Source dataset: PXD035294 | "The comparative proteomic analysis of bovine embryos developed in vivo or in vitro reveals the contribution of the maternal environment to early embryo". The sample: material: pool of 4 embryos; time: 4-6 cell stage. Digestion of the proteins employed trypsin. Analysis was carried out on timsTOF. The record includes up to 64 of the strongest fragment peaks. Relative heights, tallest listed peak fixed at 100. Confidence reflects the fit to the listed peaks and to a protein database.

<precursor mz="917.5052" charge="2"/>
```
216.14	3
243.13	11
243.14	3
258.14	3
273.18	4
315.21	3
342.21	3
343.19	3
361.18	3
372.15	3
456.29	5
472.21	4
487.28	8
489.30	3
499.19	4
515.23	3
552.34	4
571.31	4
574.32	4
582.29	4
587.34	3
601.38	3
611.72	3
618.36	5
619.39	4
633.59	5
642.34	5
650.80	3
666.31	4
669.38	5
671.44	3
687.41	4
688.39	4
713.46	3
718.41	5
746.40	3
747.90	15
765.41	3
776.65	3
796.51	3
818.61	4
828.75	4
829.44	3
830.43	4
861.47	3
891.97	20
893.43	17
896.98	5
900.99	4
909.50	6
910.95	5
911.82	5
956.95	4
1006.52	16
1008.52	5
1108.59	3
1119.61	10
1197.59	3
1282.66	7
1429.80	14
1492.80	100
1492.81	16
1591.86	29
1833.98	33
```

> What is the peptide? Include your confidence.
- IEVPLYLLM[+15.9949]EQTQLK [high]

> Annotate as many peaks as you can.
{"b2+": 243.13, "b3+": 342.21, "int. TQL": 343.19, "y4+": 489.30, "b5+": 552.34, "y6+": 746.40, "y7-CH4SO+": 829.44, "y7+": 893.43, "y8+": 1006.52, "y9+": 1119.61, "y10+": 1282.66, "y12+": 1492.81, "y13+": 1591.86, "precursor+": 1833.98}